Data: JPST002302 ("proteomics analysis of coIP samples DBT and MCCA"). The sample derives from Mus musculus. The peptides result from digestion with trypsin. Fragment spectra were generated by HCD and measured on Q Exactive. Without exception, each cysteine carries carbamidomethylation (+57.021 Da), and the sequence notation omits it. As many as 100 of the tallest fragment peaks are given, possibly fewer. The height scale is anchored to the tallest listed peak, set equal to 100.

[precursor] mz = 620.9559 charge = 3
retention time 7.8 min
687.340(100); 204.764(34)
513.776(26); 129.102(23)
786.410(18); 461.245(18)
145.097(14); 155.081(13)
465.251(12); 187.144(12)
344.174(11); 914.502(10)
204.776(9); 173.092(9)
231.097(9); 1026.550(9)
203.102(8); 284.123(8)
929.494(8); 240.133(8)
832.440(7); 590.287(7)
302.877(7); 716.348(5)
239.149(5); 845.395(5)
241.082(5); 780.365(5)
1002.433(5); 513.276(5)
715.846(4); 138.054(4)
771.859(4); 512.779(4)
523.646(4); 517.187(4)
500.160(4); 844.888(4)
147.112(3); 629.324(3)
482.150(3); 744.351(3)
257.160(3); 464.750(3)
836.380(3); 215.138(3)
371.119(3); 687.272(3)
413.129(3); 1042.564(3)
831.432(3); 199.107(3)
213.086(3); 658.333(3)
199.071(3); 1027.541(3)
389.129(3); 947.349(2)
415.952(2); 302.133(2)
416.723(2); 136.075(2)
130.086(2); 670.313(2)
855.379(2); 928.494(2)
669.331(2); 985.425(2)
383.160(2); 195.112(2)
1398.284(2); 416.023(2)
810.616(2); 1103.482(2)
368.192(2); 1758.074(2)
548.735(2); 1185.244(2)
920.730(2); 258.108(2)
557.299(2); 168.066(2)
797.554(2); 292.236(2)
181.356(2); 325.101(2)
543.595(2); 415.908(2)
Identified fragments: y4 at 461.245, y5 at 590.287, y6 at 687.340, y6 2+ at 344.174, y7 at 786.410, y8 at 914.502, y9 at 1042.564, y12 2+ at 658.333, y13 2+ at 715.846, y14 2+ at 780.365, y15 2+ at 844.888, b2 at 173.092, b3 at 302.133, b9 at 947.349, y6-H2O at 669.331, y6-NH3 at 670.313, y9-H2O 2+ at 512.779, y9-NH3 2+ at 513.276, y14-NH3 2+ at 771.859, y15-NH3 2+ at 836.380, b2-H2O at 155.081, b3-H2O at 284.123, a2 at 145.097, TE-CO internal at 203.102, TE-H2O internal at 213.086, TE internal at 231.097, QK internal at 257.160, EQ internal at 258.108, EDGS internal at 389.129, y13 2+ isotope at 716.348, y15 2+ isotope at 845.395
Sequence: ATEEDGSEQKVPEATNR 0.99
Mods: none
Formula: C74H121N23O33
Calculated mass: 1859.8497 Da
Mass error: -2.1 ppm
Matched intensity: 51%
Backbone bonds with an ion: 10 of 16
Organism: Mus musculus
Observed mass: 1859.846 Da